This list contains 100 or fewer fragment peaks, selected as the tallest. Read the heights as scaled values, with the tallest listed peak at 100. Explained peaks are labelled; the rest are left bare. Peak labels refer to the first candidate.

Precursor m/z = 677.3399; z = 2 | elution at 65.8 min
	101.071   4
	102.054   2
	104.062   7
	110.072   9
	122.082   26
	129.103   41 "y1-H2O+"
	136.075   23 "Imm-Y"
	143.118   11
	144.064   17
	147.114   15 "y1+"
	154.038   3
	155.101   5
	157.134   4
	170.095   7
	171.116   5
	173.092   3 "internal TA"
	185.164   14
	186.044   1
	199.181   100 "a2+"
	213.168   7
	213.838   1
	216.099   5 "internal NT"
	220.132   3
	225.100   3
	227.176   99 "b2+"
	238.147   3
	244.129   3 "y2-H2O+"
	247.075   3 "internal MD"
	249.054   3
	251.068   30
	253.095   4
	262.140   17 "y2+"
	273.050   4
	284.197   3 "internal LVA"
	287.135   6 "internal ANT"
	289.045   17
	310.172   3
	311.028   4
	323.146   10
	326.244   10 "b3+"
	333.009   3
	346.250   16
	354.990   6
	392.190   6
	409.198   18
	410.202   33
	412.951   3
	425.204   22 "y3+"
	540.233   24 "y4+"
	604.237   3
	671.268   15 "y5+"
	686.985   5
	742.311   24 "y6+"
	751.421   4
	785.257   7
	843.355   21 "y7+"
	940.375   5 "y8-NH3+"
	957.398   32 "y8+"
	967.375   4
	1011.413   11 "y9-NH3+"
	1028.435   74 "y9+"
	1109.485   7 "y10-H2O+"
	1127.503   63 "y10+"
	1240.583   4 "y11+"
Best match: ILVANTAMDYDK
Match confidence: confident, 99%
PTMs: none

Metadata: The sample was obtained from Paramecium tetraurelia. The study examines the role of the Spt4-Spt5 elongation complex in germline non-coding transcription during meiosis in Paramecium tetraurelia. Cells expressing 3xFLAG-tagged Spt4mB or Spt5m, and control cells, were harvested at the start of the sexual cycle, and anti-FLAG pull-downs were analysed by mass spectrometry to identify interacting proteins. Sample details: material: whole-cell extract; time: beginning of sexual cycle (meiosis); medium: WGP medium, then starved; extract: anti-FLAG immunoprecipitate. enzyme=trypsin. Run on Q Exactive.